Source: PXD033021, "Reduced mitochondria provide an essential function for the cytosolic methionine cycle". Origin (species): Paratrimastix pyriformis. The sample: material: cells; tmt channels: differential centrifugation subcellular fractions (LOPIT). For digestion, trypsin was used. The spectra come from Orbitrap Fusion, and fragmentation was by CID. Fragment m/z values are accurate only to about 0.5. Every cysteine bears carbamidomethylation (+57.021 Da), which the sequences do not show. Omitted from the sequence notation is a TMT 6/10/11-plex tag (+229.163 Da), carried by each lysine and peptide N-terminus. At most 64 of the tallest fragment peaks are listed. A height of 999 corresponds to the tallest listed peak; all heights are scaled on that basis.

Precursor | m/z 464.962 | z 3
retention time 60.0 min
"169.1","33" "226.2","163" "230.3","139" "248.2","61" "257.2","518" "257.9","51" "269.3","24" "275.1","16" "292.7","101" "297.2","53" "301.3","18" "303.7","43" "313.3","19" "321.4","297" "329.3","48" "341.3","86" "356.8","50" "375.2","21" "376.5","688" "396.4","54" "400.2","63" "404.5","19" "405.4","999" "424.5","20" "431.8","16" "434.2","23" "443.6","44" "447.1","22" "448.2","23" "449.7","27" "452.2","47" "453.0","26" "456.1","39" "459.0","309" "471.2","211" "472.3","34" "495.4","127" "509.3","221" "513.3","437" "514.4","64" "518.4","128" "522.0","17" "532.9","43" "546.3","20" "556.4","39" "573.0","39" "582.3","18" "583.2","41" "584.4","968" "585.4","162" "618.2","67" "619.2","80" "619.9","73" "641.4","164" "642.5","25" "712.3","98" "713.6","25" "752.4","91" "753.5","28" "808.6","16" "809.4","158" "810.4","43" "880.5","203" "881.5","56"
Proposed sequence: VAAIPAGAHK
ID confidence: almost certain
Mods: only the fixed ones; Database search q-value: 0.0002; Source protein: Leucine-rich repeat and WD repeat-containing protein 1 (PAPYR_3887, A0ABQ8UNY5); Location: 1009-1018; Taxon: Paratrimastix pyriformis; Precursor neutral mass: 1391.864 Da; Residues the ladder does not order: I4-P5, G7-A8
Fragment matches: 513.3 (y2), 257.2 (y2(2+)), 641.4 (y4), 321.4 (y4(2+)), 712.3 (y5), 356.8 (y5(2+)), 532.9 (y9(2+)), 329.3 (b1), 400.2 (b2), 471.2 (b3), 341.3 (b5(2+)), 752.4 (b6), 880.5 (b8), 509.3 (b9(2+)), 556.4 (a4), 292.7 (y3(2+) or b4(2+)), 376.5 (b6(2+) or y1), 405.4 (y6(2+) or b7(2+)), 584.4 (y3 or b4), 809.4 (y6 or b7), 459.0 (parent-H2O(3+)), 472.3 (b3 M+1), 514.4 (y2 M+1), 642.5 (y4 M+1), 753.5 (b6 M+1), 881.5 (b8 M+1)